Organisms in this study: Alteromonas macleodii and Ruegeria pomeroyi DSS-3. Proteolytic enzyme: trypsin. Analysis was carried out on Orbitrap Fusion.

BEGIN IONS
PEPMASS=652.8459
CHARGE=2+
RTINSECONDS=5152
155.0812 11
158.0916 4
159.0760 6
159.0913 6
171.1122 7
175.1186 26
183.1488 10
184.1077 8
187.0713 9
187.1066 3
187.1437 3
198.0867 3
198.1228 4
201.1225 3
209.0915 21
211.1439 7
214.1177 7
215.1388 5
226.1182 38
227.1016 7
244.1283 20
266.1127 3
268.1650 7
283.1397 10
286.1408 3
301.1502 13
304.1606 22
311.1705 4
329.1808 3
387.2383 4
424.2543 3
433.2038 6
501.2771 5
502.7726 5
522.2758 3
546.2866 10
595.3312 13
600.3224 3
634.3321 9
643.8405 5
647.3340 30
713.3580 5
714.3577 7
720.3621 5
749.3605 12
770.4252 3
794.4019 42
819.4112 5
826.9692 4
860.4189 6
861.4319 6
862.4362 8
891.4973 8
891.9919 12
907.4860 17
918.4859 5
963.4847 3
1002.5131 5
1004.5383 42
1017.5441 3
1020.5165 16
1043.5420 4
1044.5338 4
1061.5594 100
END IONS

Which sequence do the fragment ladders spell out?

Converting the precursor at m/z 652.8459 (2+) to neutral mass gives 1303.677 Da.

Here is the y series, read from the C-terminus and starting from water plus a proton (19.018):
y1 175.1186: +156.1008 = R
y2 304.1606: +129.0420 = E
y3 433.2038: +129.0432 = E
y4 546.2866: +113.0828 = L/I
y5 647.3340: +101.0474 = T
y6 794.4019: +147.0679 = F
y7 907.4860: +113.0841 = L/I
y8 1004.5383: +97.0523 = P
y9 1061.5594: +57.0211 = G
Subtract the last y ion from the whole peptide (MH+): 243.13 = possibly D + K, or R + S

The b ions, taken from the N-terminus, build up from a proton (1.007):
b2 244.1283: +243.1210 = possibly D + K, or R + S
b3 301.1502: +57.0219 = G

Result: [243.1210 Da]GPLFTLEER, incomplete where a mass is shown. Each L may be isoleucine.

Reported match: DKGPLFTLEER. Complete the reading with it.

243.1210 Da is DK, whose residues add up to 243.122.
The whole peptide comes to 1303.677 Da, against 1303.677 measured.

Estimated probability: 99%
Labelled peaks: y1+ (175.1186), y2+ (304.1606), y3+ (433.2038), y4+ (546.2866), y5+ (647.3340), y6+ (794.4019), y7+ (907.4860), y8+ (1004.5383), y8++ (502.7726), y9+ (1061.5594), y10++ (595.3312), b2+ (244.1283), b3+ (301.1502), y1-NH3+ (158.0916), y9-H2O+ (1043.5420), y9-NH3+ (1044.5338), y9-H2O++ (522.2758), b2-H2O+ (226.1182), b2-NH3+ (227.1016), b3-H2O+ (283.1397), p-H2O++ (643.8405), GP internal (155.0812), PL-CO internal (183.1488), TL-CO internal (187.1437), PL internal (211.1439), TL internal (215.1388), GPL internal (268.1650)
Another precursor seems to contribute: DAVGTLDGSAMLR, 2+, precursor 653.32. Ions: b2+ (187.0713), b3+ (286.1408), y6+ (634.3321), y7+ (749.3605), y9+ (963.4847), y10+ (1020.5165)